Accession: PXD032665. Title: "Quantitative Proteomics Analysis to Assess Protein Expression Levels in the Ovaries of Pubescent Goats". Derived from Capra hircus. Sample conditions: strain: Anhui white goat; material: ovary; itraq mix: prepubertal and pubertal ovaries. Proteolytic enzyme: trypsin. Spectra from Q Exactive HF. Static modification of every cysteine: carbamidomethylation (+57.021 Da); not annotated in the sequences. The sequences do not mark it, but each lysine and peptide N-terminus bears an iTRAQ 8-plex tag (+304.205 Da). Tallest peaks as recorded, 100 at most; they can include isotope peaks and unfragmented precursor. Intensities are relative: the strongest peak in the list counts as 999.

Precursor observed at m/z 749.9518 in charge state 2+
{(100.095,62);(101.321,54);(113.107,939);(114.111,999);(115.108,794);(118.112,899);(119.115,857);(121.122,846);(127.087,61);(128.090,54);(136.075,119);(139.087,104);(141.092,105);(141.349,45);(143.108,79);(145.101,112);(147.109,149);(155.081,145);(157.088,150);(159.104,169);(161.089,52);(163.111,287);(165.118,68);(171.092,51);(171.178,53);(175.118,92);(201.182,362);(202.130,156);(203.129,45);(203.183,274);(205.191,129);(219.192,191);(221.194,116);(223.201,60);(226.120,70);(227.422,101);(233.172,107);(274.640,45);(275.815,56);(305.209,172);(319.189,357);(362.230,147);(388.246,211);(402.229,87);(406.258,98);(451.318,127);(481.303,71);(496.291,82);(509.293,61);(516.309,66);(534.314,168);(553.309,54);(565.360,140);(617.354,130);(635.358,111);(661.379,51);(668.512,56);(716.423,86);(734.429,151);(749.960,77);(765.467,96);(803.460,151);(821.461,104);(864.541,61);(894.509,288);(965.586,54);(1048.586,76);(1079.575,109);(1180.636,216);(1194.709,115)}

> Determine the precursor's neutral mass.
Take the m/z, subtract 1.00728, multiply what remains by 2, and you get 1497.889 Da.

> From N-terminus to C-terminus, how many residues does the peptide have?
Residues: 8.

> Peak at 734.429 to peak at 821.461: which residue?
Measured gap 87.032 versus residue mass 87.032: a match to serine (S).

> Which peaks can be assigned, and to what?
y1 +K: 451.318
y2 +N: 565.360
y4 +SI: 765.467
y5 +V: 864.541
y6 +T: 965.586
b1 +T: 406.258
b2 +Q: 534.314
b3 +T: 635.358
b4 +V: 734.429
b5 +S: 821.461
b7 +IN: 1048.586
b2-H2O: 516.309
b3-H2O: 617.354
b4-H2O: 716.423
b5-H2O: 803.460
intact tag: 305.209
reporter ion: 113.107
reporter ion: 114.111
reporter ion: 115.108
reporter ion: 118.112
reporter ion: 119.115
reporter ion: 121.122

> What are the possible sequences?
TQTVSINK, 99%

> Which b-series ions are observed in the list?
b1, b2, b3, b4, b5 and b7.

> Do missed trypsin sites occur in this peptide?
Count: 0.